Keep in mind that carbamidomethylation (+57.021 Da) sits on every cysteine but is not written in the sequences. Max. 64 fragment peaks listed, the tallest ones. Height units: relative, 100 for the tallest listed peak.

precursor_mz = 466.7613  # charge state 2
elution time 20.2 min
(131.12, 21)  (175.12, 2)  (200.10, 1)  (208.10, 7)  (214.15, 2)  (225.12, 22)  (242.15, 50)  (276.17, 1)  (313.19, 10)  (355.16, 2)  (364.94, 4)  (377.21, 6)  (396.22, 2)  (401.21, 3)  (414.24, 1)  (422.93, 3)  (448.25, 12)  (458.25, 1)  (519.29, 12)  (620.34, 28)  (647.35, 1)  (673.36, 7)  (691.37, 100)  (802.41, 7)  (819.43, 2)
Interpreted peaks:
y1 +R: 175.12
y2 +T: 276.17
y3 +T: 377.21
y4 +A: 448.25
y5 +A: 519.29
y6 +T: 620.34
y7 +A: 691.37
y8 +Q: 819.43
b2 +LQ: 242.15
b3 +A: 313.19
b4 +T: 414.24
y7-18: 673.36
y8-17: 802.41
y8-18^2: 401.21
b2-17: 225.12
b4-18: 396.22
a2: 214.15
precursor-17^2: 458.25
int(QA): 200.10
Peptide candidates:
1. LQATAATTR (secure, 99%)
Modifications: none
Formula: C38H69N13O14
Monoisotopic mass: 931.5087 Da
Intensity explained: 88%
Source protein: Diphthine methyltransferase (DPH7, Q9BTV6)

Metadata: Sample from Homo sapiens. Method used for fragmentation: HCD.